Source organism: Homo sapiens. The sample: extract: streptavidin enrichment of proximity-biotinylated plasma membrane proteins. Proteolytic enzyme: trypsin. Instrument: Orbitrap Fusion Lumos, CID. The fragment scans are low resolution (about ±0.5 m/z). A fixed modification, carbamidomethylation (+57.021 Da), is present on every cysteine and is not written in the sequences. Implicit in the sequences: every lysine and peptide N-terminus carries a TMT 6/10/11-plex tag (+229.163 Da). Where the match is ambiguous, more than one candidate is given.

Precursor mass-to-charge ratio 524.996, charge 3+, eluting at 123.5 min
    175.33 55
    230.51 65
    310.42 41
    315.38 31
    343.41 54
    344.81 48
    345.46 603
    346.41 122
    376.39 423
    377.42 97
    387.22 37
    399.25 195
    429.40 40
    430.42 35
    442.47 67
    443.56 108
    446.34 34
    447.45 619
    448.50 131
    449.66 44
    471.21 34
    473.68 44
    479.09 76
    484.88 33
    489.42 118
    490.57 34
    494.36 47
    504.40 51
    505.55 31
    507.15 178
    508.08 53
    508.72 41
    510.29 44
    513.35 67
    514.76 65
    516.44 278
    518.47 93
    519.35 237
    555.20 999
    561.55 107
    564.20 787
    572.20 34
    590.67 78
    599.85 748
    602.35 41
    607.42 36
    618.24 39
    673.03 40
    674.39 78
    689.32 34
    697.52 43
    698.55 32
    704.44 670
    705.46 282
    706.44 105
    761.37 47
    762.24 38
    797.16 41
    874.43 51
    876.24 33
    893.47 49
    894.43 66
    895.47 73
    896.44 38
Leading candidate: DILLISQNAK
Estimated confidence: 0.80
Could also be: IVAIAVGDSAAK 0.05
Precursor neutral mass: 1571.966 Da
Peak assignments under the best match: 345.46 (b1 or y4 2+), 376.39 (y1), 377.42 (y1 isotope), 399.25 (b5 2+), 447.45 (y2), 448.50 (y2 isotope), 507.15 (b7 2+), 519.35 (p-H2O 3+), 555.20 (b8-H2O 2+), 561.55 (y3), 564.20 (b8 2+), 599.85 (b9 2+)